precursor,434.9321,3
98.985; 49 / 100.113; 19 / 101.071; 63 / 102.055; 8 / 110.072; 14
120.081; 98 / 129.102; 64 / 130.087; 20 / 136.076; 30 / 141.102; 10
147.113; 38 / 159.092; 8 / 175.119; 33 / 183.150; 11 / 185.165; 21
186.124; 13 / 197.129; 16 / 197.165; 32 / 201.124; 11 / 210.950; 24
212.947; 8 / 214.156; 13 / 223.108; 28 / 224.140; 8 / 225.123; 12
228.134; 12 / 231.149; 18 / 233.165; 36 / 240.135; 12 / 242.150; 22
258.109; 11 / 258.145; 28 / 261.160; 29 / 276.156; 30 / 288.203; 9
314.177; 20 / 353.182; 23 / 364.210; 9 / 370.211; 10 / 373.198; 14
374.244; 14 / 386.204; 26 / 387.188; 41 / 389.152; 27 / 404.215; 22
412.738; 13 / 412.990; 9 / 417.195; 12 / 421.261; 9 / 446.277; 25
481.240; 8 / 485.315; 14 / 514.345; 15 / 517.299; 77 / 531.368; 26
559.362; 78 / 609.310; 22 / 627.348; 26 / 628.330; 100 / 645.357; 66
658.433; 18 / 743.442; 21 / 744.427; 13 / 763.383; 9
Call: [+57.0215]-KLFLVQLQEK
Match probability: 0.75
Lower-ranked matches: K[+57.0215]LFLVQLQEK (0.15)
The doubt is over which residue is modified.
Source protein: Cleavage and polyadenylation specificity factor subunit 5 (NUDT21, O43809)
Residues: 173-182
Precursor neutral mass: 1301.774 Da
Peak assignments (top candidate):
101.071,immonium Q
102.055,immonium E
120.081,immonium F
129.102,y1-H2O
130.087,y1-NH3
141.102,b2-H2O²⁺
147.113,y1
186.124,b1
214.156,internal QL-CO
228.134,internal VQ
233.165,internal LF-CO
242.150,internal QL
258.109,internal QE
258.145,y2-H2O
261.160,internal LF
276.156,y2
314.177,y5-H2O²⁺
370.211,internal QLQ
374.244,internal LFL
386.204,y3-H2O
387.188,y3-NH3
404.215,y3
446.277,b3
517.299,y4
531.368,a4
559.362,b4
627.348,y5-H2O
628.330,y5-NH3
645.357,y5
658.433,b5
744.427,y6

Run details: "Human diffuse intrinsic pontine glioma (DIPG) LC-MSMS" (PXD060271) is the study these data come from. The sample derives from Homo sapiens. Sample conditions: material: cells; extract: anti-Flag immunoprecipitation. The protein sample was treated with trypsin for digestion. The spectra come from Q Exactive HF, and fragmentation was by HCD.